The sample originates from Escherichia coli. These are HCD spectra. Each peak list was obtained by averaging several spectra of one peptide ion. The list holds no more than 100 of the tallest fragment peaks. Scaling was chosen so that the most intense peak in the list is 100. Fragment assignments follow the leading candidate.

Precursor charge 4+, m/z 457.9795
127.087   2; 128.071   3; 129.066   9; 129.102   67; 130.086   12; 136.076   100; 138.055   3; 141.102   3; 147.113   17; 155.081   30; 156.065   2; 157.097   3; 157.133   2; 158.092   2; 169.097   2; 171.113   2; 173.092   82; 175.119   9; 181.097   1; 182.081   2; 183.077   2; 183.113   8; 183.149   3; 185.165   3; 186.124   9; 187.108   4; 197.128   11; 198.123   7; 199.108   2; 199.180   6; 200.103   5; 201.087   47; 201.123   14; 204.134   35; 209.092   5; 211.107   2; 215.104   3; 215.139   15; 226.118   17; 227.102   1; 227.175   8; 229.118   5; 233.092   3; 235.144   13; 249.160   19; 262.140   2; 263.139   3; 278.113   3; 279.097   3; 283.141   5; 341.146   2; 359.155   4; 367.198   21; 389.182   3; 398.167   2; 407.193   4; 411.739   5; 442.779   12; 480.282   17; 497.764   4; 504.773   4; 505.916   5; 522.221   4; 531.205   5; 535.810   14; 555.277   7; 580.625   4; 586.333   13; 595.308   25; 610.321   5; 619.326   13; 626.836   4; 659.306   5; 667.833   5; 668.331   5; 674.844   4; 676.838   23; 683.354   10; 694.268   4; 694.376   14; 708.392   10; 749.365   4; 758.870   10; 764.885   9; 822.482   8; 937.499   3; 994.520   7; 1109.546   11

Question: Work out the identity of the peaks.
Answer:
y1	147.113
y2	204.134
y3	367.198
y4	480.282
y5	595.308
y6	694.376
y7(2+)	411.739
y8	937.499
y9	994.520
y9(2+)	497.764
y10	1109.546
y10(2+)	555.277
y11(2+)	619.326
y12(2+)	676.838
y13(3+)	505.916
b2	201.087
y1-18	129.102
y1-17	130.086
y2-18	186.124
y2-17	187.108
y11-18(2+)	610.321
y12-18(2+)	667.833
y12-17(2+)	668.331
y13-18(2+)	749.365
b2-18	183.077
a2	173.092
int(DL-28)	201.123
int(VD)	215.104
int(DL)	229.118
int(YN[+0.9840])	279.097
int(N[+0.9840]KD)	359.155
int(YN[+0.9840]K)	407.193
int(YN[+0.9840]KD)	522.221
imm Y	136.076

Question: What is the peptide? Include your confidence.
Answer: AEIYN[+0.9840]KDGN[+0.9840]KVDLYGK - very high, 99%

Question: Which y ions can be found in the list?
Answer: y1, y2, y3, y4, y5, y6, y7, y8, y9, y10, y11, y12 and y13.

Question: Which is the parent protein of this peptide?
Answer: Outer membrane porin F (ompF, P02931), residues 23 to 38.